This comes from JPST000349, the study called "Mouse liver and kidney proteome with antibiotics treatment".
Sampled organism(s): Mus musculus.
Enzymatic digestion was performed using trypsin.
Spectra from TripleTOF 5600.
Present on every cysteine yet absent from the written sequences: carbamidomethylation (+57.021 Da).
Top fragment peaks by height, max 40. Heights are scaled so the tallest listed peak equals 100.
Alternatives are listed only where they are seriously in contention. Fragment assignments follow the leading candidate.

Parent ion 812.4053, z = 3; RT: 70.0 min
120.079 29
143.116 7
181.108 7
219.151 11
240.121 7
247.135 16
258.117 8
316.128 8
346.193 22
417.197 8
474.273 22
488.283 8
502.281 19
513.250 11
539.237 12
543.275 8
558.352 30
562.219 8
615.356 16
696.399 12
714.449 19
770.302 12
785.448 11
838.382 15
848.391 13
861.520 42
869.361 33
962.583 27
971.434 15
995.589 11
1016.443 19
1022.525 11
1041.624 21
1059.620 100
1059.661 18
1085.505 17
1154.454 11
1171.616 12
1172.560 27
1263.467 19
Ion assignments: y5 558.352 | y7 714.449 | y8 861.520 | y9 962.583 | y10 1059.620 | b8 869.361 | b9 1016.443 | y10-H2O 1041.624 | a2 219.151 | immonium F 120.079
Match: FVYEGSADFSCLPTFGVIVAQK (probable)
Modifications: only the fixed ones | Chemical formula: C113H167N25O33S | Calculated mass: 2434.1879 Da | Bonds covered: 7 of 21 | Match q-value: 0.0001 | Protein: Peroxisomal multifunctional enzyme type 2 (Hsd17b4, P51660) | Species: Mus musculus